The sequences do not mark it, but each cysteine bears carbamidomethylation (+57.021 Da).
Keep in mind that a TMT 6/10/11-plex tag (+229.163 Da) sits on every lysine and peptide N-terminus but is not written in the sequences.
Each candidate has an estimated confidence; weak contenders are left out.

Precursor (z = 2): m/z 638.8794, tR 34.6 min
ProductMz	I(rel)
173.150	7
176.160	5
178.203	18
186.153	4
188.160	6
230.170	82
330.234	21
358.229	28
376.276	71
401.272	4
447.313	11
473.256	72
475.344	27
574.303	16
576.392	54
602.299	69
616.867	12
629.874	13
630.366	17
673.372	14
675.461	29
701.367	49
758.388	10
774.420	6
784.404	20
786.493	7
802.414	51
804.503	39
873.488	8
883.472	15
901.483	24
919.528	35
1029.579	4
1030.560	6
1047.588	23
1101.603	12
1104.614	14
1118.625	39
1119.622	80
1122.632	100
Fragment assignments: 230.170 is tag ion, 330.234 is a1, 358.229 is b1, 376.276 is y1, 473.256 is b2, 475.344 is y2, 574.303 is a3, 576.392 is y3, 602.299 is b3, 629.874 is p-H2O++, 630.366 is p-NH3++, 673.372 is a4, 675.461 is y4, 701.367 is b4, 774.420 is a5, 784.404 is b5-H2O, 786.493 is y5-H2O, 802.414 is b5, 804.503 is y5, 873.488 is a6, 883.472 is b6-H2O, 901.483 is b6, 919.528 is y6
Candidate: QDEVTVK - confident, 99%
Chemical formula: C50[13C]8H99N11[15N]2O18; Calculated mass: 1275.7440 Da; Mass error: +0.2 ppm; Precursor neutral mass: 1275.744 Da

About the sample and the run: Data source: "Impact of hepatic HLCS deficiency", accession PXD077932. Species sampled: Mus musculus. Sample conditions: run type: fraction series; material: liver; genotype: Hlcs floxed; time: 24 h fasted; tmt mix: eGFP-injected control and iCre-injected Hlcs liver knockout; fraction: 19. The digesting enzyme was trypsin. MS2 spectra: HCD, acquired on Orbitrap Fusion Lumos.